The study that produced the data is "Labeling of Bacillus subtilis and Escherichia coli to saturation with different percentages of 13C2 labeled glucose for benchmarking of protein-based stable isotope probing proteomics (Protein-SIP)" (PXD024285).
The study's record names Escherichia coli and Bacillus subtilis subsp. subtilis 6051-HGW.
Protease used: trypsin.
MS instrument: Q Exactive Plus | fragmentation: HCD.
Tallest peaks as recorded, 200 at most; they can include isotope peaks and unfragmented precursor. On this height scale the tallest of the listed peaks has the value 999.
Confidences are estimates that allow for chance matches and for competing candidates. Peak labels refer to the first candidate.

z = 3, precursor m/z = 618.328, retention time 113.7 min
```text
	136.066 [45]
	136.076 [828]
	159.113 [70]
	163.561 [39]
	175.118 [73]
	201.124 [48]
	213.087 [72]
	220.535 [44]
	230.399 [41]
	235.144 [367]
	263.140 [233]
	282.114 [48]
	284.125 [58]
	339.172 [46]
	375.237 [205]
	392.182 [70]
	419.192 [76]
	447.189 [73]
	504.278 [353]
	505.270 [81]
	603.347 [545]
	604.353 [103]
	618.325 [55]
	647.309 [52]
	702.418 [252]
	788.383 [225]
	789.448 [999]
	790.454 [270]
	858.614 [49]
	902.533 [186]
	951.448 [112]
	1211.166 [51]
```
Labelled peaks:
136.076  immonium Y
175.118  y1
201.124  IS internal
213.087  PD internal
235.144  a2
263.140  b2
284.125  PDA internal
375.237  y3
392.182  b3
447.189  PDAY internal
504.278  y4
505.270  b4
603.347  y5
604.353  y5 isotope
618.325  precursor^3+
647.309  PDAYIS internal
702.418  y6
788.383  b7
789.448  y7
790.454  y7 isotope
902.533  y8
951.448  b8
Peptide call: YVELPDAYISVVESLR, very strong, 99%
Theoretical neutral mass: 1851.9618 Da | Matched intensity: 91% | Bond coverage: 11 of 15 | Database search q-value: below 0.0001 | Taxon: Bacillus subtilis | Order taken from the database: Y1-V2, P5-A7, S14-L15